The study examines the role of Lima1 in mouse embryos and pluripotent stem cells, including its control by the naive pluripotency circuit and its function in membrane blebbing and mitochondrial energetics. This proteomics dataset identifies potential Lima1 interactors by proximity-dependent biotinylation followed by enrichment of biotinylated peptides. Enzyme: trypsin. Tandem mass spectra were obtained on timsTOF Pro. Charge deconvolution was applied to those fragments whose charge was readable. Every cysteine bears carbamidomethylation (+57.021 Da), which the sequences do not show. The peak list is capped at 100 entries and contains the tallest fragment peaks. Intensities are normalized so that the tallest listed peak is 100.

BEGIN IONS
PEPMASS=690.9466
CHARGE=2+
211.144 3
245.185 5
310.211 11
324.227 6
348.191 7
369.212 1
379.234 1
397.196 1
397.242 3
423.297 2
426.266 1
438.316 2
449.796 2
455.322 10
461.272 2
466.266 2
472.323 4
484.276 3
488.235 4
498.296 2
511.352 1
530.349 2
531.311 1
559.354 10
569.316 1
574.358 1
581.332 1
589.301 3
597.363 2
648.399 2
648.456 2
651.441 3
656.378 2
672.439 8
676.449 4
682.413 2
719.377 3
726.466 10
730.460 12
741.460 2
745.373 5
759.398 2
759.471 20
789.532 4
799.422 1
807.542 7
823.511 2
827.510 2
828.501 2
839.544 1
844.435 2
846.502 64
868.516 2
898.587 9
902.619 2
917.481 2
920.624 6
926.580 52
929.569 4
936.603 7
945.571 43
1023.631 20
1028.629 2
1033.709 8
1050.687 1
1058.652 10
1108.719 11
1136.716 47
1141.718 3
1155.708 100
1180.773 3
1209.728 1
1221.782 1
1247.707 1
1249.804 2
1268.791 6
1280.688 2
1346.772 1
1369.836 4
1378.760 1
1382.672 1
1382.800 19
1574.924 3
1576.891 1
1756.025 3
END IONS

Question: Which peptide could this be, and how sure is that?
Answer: SLFLLRPVPILL - probable, 90%

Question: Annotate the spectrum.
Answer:
| m/z | ion |
|---|---|
| 245.19 | y2 |
| 455.32 | y4 |
| 651.44 | y6 |
| 807.54 | y7 |
| 920.62 | y8 |
| 1033.71 | y9 |
| 1180.77 | y10 |
| 348.19 | b3 |
| 461.27 | b4 |
| 574.36 | b5 |
| 730.46 | b6 |
| 827.51 | b7 |
| 926.58 | b8 |
| 1023.63 | b9 |
| 1136.72 | b10 |
| 1249.80 | b11 |
| 898.59 | a8 |
| 1108.72 | a10 |
| 310.21 | internal VPI |
| 324.23 | internal PIL |
| 423.30 | internal VPIL |

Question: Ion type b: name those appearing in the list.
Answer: b3, b4, b5, b6, b7, b8, b9, b10 and b11.

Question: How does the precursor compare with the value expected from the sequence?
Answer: From the calculated m/z, 690.9525, an error of -8.5 ppm follows.